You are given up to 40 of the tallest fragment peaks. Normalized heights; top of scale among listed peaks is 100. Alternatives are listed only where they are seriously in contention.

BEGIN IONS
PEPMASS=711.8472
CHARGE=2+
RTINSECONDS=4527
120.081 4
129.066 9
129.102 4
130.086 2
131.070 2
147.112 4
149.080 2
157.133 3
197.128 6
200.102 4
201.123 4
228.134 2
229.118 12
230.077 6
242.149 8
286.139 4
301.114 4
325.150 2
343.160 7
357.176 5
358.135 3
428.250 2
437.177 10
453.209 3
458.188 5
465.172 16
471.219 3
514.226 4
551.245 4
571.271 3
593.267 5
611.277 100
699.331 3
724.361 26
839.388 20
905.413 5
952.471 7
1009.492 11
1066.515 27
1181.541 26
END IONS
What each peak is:
- y5, 611.277
- y10, 1066.515
- y6, 724.361
- y11, 1181.541
- y7, 839.388
- y9, 1009.492
- b2, 129.066
- b3, 242.149
- y8, 952.471
- DGG internal, 230.077
- b4, 357.176
- y5-H2O, 593.267
- y4, 514.226
- b8, 699.331
- b6, 471.219
- b6-H2O, 453.209
First choice: GALDGGLDIPHSDR
Confidence: very likely, 90%
Formula: C59H95N19O22
Theoretical neutral mass: 1421.6899 Da
Precursor error: -7.1 ppm
Share of listed intensity explained: 69%
Bond coverage: 9 of 13
Measured neutral mass: 1421.680 Da

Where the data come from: The sample was obtained from Marchantia polymorpha. Digest: trypsin. The peptide ions were fragmented by HCD; the mass spectrometer was Orbitrap Exploris 480.